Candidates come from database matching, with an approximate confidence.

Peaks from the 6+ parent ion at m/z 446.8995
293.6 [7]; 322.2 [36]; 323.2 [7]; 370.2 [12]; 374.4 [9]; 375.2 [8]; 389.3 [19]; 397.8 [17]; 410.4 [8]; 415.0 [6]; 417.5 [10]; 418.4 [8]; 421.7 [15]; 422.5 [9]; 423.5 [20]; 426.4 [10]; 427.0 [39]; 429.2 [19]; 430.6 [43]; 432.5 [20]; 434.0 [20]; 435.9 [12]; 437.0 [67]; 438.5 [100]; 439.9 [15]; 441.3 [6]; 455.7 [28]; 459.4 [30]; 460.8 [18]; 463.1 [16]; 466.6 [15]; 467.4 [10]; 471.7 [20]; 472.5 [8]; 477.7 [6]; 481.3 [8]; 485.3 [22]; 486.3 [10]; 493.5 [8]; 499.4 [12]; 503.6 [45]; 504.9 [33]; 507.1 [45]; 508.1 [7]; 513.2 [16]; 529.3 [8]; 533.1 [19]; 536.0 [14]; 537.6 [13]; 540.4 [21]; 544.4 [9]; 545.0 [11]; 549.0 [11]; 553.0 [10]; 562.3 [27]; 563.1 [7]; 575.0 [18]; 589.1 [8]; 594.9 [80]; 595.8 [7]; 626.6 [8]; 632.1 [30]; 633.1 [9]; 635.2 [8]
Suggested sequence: KEEGGRHTPFFKNYKPQFYFR
Assignment confidence: very strong, 99%
Modified residues: none; Precursor error: +5.1 ppm; Matched intensity: 13%; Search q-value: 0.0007; Protein match: Elongation factor Tu (tuf, Q4A9G1); Position in protein: 322-342; Species: Mesomycoplasma hyopneumoniae
What each peak is:
ion	m/z
y13+++	594.9
y2	322.2
y3	485.3
y3 13C	486.3
y7++	493.5

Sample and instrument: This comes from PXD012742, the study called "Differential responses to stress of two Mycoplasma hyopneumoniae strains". Species in the dataset: Mesomycoplasma hyopneumoniae J and Mesomycoplasma hyopneumoniae 7448. Experimental condition: strain: 7448; treatment: control (no stress). Protease: trypsin. The peptide ions were fragmented by CID; the mass spectrometer was LTQ Orbitrap Elite. Fragment m/z values are accurate only to about 0.5.